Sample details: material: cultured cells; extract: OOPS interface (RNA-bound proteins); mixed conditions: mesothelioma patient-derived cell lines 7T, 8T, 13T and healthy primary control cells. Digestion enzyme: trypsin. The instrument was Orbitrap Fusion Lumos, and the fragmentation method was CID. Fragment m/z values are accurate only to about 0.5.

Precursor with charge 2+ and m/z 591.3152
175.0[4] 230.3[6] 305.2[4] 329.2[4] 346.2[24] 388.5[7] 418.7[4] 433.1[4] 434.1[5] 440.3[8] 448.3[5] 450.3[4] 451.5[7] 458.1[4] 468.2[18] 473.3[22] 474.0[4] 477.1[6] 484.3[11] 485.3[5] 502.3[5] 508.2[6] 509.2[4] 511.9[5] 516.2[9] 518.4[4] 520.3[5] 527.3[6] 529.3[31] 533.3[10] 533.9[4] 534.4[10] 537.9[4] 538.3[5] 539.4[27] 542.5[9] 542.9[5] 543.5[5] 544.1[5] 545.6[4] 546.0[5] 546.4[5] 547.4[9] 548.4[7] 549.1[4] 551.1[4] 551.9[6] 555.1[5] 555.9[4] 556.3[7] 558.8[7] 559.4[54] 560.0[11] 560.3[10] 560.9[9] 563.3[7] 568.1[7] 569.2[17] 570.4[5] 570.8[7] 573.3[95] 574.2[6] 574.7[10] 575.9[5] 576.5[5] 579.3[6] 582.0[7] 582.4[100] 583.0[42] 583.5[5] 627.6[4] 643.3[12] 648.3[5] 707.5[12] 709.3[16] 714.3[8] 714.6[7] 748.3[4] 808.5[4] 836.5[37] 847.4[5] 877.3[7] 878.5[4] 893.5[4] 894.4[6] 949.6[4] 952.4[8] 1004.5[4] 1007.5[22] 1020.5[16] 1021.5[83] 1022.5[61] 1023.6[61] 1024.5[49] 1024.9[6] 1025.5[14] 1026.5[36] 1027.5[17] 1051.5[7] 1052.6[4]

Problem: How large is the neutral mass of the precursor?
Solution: Neutral mass: 1180.616 Da; formula: (m/z − 1.00728) × 2.

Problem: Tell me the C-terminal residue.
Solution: Arginine (R)

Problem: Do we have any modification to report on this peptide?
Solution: The answer is yes: a TMTpro tag on the N-terminus.

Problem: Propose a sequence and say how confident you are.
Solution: [TMTpro]-YAPAEGNR (very high)

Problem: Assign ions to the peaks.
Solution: 582.4 p-H2O++ | 836.5 b5 | 529.3 y5-NH3 | 539.4 b2 | 346.2 y3 | 1007.5 b7 | 468.2 b1 | 707.5 b4 | 643.3 y6 | 440.3 a1 | 546.4 y5 | 893.5 b6 | 329.2 y3-NH3 | 808.5 a5

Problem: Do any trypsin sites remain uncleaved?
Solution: Missed cleavages: none.

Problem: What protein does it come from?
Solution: E3 ubiquitin-protein ligase UHRF1 (UHRF1, Q96T88), residues 547 to 554.